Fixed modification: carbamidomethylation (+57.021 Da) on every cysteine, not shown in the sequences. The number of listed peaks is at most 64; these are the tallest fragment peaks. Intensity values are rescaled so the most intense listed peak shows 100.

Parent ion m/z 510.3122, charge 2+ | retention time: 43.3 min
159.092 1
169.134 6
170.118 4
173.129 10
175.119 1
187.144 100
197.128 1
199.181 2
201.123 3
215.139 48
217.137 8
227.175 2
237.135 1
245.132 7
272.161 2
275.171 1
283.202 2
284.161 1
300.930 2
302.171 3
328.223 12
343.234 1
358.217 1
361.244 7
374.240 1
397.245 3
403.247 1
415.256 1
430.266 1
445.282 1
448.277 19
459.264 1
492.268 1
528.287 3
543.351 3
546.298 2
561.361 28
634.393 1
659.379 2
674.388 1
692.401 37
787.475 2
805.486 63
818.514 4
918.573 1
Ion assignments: y2 +K[hydroxyisobutyryl]K (361.244) | y3 +S (448.277) | y4 +L (561.361) | y5 +M (692.401) | y6 +L (805.486) | y6++ (403.247) | y7 +L (918.573) | b2 +TL (215.139) | b3 +L (328.223) | b4 +M (459.264) | b6 +LS (659.379) | y2-H2O (343.234) | y3-H2O (430.266) | y4-H2O (543.351) | y5-H2O (674.388) | y6-H2O (787.475) | b2-H2O (197.128) | a2 (187.144) | int(LS-CO) (173.129) | int(LL-CO) (199.181) | int(LS) (201.123) | int(LM-CO) (217.137) | int(LL) (227.175) | int(LM) (245.132) | int(SK[hydroxyisobutyryl]-H2O) (284.161) | int(SK[hydroxyisobutyryl]) (302.171) | int(LLM) (358.217) | int(LSK[hydroxyisobutyryl]-H2O) (397.245) | int(LSK[hydroxyisobutyryl]) (415.256) | int(MLSK[hydroxyisobutyryl]) (546.298)
Putative peptide: TLLMLSK[hydroxyisobutyryl]K (probable, 90%)
Mods: hydroxyisobutyrylation on K7; Chemical formula: C46H86N10O13S; Calculated mass: 1018.6097 Da; Precursor error: +0.2 ppm; Intensity explained: 92%; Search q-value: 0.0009

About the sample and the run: Sample conditions: organism: Botrytis cinerea; strain: B05.10; material: mycelium; genotype: wild type; medium: YEPD; extract: anti-lactyllysine enriched tryptic peptides. Proteins were cut into peptides with trypsin. Instrument used: Q Exactive HF. Fragmentation used: HCD.